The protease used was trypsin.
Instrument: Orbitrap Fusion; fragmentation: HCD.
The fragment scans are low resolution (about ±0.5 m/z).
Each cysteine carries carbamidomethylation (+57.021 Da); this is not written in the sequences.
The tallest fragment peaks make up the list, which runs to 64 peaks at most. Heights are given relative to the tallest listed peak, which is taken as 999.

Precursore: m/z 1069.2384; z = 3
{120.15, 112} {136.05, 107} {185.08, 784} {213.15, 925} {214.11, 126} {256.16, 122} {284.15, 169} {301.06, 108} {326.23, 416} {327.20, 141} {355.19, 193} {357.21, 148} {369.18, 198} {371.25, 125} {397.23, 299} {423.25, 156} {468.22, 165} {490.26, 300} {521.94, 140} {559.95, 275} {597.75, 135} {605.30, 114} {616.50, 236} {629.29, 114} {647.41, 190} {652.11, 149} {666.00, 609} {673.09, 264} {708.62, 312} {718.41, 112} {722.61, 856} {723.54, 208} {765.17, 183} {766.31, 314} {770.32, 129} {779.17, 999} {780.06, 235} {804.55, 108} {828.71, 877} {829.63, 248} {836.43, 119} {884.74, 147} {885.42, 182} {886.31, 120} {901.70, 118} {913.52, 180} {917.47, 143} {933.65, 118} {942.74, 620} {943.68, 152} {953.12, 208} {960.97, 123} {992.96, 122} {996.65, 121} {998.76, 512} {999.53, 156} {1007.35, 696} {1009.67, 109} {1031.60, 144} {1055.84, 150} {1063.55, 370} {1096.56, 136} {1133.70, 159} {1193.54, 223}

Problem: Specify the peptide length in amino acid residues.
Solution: The peptide has 28 residues.

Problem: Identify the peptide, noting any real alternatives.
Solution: LVLAAGTWQRPHLIVLDEPTNYLDRDSL, probability 99%

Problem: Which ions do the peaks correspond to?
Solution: {"Imm-Y": 136.05, "a2+": 185.08, "b2+": 213.15, "b3+": 326.23, "b4+": 397.23, "b5+": 468.22, "y4+": 490.26, "y5+": 605.30, "b12++": 666.00, "y6+": 718.41, "b13++": 722.61, "b14++": 779.17, "b15++": 828.71, "b17-H2O++": 933.65, "b17++": 942.74, "y25+++": 960.97, "b18++ or y17++": 1007.35, "b19++ or y18++": 1055.84, "precursor-H2O+++": 1063.55, "b10+ or y9+": 1096.56, "y19++": 1133.70, "y10+": 1193.54}